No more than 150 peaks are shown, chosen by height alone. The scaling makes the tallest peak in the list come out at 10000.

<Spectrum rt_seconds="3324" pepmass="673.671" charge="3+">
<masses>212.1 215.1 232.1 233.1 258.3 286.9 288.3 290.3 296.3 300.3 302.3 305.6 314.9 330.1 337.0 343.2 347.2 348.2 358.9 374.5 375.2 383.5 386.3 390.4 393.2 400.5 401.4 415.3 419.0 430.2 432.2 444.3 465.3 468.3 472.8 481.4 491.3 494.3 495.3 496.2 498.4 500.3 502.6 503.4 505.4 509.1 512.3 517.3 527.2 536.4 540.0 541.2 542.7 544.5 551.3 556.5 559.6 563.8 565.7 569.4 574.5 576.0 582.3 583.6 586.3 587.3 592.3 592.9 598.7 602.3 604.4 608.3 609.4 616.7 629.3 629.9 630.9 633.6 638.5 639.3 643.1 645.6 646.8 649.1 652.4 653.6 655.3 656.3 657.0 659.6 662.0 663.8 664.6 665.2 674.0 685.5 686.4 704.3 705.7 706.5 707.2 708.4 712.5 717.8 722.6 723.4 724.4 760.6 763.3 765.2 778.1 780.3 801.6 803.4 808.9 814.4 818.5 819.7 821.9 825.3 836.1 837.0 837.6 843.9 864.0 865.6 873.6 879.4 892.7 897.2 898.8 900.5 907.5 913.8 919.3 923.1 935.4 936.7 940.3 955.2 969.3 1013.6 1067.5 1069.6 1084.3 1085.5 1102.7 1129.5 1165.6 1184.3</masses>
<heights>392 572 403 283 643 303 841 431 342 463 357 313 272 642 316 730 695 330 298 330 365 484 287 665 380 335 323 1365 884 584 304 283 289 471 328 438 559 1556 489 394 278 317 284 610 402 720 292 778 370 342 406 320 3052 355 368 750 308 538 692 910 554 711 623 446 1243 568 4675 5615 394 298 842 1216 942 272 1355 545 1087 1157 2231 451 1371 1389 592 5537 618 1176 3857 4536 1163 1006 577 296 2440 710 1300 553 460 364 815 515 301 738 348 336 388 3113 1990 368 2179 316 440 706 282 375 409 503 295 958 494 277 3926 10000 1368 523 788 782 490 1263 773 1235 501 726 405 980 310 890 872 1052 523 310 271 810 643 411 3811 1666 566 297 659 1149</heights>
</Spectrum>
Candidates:
* FAGGPGVVEGAAAVIN[+0.9840]NFDGR (prob. 0.85)
* FAGGPGVVEGAAAVINN[+0.9840]FDGR (prob. 0.15)
Localization is not certain.
Matched intensity: 32% | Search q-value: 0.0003 | Neutral mass: 2017.991 Da | Order not fixed by the main ion series: A2-P5, G6-V7, V8-E9, G10-A12
Ions assigned (best match): 232.1: y2; 347.2: y3; 419.0: y7(2+); 430.2: b5; 494.3: y4; 495.3: y4 13C; 542.7: b13(2+); 586.3: b7; 587.3: b7 13C; 592.3: b14(2+); 608.3: y5; 649.1: b15(2+); 723.4: y6; 763.3: b17(2+); 814.4: b9; 836.1: y7; 837.0: b18(2+); 923.1: b20(2+); 935.4: y8; 936.7: y20(2+); 1013.6: b12

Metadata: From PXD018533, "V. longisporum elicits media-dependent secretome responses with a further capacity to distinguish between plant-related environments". Origin (species): Verticillium longisporum. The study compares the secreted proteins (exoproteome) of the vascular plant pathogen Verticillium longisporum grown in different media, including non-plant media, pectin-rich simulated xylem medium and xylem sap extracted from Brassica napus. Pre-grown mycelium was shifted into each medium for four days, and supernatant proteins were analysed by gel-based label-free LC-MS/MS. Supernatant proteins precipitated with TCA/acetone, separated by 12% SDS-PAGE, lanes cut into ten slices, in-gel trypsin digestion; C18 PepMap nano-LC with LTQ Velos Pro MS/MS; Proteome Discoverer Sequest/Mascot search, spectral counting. Sample details: strain: Vl43; material: culture supernatant (exoproteome); medium: simulated xylem medium; time: 4 days in test medium after 4 days pre-culture. enzyme=trypsin. Fragmentation was carried out by CID, with LTQ Orbitrap Velos as the instrument. Low-resolution MS/MS; allow 0.5 m/z on fragment masses.